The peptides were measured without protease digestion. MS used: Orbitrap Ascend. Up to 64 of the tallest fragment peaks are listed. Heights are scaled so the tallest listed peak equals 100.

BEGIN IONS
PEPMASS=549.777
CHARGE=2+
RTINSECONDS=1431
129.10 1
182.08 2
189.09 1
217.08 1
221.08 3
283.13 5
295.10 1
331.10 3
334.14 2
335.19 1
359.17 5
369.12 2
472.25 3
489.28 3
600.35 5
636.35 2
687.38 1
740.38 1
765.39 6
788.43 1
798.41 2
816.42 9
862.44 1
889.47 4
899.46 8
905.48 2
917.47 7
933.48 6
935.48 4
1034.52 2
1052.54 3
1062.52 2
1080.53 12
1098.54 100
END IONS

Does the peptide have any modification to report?
No modification to report.

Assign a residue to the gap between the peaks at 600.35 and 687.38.
A gap of 87.03 fits serine (S), residue mass 87.03.

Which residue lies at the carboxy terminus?
Tyrosine, i.e. Y.

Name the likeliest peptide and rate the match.
RSDLKSETY (very high)

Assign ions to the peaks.
182.08,y1
283.13,y2
335.19,b6-H2O^2+
359.17,b3
472.25,b4
600.35,b5
687.38,b6
740.38,y6
788.43,a7
798.41,b7-H2O
816.42,b7
889.47,a8
899.46,b8-H2O
917.47,b8
1098.54,prec

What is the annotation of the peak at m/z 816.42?
You are looking at b7 at m/z 816.42, which corresponds to the first 7 residues (RSDLKSE), charge 1+.

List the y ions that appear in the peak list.
y1, y2 and y6.

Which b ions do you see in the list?
b3, b4, b5, b6, b7 and b8.

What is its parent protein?
Sterile alpha motif domain-containing protein 9-like (SAMD9L, Q8IVG5), residues 501 to 509.